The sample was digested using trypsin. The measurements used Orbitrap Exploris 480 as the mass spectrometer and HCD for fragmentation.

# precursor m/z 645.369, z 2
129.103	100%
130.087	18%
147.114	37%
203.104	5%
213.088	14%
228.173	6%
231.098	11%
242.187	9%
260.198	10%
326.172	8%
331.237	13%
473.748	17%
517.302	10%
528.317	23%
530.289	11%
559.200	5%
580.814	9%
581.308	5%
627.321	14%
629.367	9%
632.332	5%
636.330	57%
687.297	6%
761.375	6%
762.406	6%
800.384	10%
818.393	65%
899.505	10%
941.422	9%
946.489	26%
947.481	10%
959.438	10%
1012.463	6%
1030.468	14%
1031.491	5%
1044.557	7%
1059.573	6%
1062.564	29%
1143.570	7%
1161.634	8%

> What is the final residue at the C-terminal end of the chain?
Lysine (K).

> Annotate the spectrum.
| m/z | ion |
|---|---|
| 147.114 | y1 +K |
| 528.317 | y5 |
| 629.367 | y6 +T |
| 899.505 | y9 +GNV |
| 1062.564 | y10 +Y |
| 1161.634 | y11 +V |
| 228.173 | b2 +KV |
| 762.406 | b7 |
| 1044.557 | b10 +PGQ |
| 129.103 | y1-H2O |
| 130.087 | y1-NH3 |

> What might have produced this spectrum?
* KVYGNVTPGQVK (0.99)

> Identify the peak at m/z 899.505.
Ion: y9. m/z: 899.505. Corresponds to the last 9 residues (GNVTPGQVK), charge 1+.